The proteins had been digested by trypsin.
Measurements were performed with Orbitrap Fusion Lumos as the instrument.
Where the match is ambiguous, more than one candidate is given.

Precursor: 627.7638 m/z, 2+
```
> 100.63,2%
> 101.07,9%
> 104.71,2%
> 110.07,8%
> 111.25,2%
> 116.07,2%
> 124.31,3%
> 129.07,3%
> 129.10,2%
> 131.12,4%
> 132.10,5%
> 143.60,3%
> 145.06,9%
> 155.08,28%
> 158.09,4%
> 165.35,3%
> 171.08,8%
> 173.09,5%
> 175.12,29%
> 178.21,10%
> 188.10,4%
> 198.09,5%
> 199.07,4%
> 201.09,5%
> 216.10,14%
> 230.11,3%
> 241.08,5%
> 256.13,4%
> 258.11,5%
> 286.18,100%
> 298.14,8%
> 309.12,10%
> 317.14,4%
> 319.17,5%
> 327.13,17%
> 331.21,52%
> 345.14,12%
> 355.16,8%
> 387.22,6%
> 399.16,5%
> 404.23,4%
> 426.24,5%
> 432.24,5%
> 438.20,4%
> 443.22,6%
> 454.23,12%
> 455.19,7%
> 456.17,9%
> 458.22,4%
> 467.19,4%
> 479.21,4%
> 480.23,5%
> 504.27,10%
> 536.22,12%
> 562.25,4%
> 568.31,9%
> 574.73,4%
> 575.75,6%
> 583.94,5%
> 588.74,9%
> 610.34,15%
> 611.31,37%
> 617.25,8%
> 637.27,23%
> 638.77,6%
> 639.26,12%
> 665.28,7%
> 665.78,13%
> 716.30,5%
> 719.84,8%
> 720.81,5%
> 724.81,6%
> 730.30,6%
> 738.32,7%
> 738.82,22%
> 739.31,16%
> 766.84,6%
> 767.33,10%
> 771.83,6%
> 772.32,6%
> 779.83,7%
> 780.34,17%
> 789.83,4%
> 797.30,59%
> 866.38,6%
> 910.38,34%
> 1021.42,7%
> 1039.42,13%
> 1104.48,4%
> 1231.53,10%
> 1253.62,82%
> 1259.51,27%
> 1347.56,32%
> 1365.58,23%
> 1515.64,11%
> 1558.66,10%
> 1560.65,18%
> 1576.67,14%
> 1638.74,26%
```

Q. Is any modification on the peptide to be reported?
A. Yes, modified as follows: carbamidomethylation on C6 and carbamidomethylation on C9.

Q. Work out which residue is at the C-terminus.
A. R (arginine).

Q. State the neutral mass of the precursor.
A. Subtract 1.00728 from the m/z and multiply the result by 2: 1253.513 Da.

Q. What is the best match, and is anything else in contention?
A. SGAELC[Carbamidomethyl]TGC[Carbamidomethyl]GSR [0.99]

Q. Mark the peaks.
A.
  145.06 b2
  158.09 y1-17
  175.12 y1
  188.10 a3
  198.09 b3-18
  216.10 b3
  258.11 internal-GAE
  317.14 a4
  319.17 y3
  327.13 b4-18
  345.14 b4
  399.16 y7^2+
  458.22 b5
  479.21 y4
  536.22 y5
  575.75 y11-17^2+
  637.27 y6
  797.30 y7
  910.38 y8
  1021.42 y9-18
  1039.42 y9

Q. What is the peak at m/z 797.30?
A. mz=797.30; ion=y7; description=the last 7 residues (CTGCGSR), charge 1+

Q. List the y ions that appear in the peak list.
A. y1, y3, y4, y5, y6, y7, y8 and y9.

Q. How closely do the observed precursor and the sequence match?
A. The theoretical value, m/z 627.7637, yields a relative error of +0.1 ppm.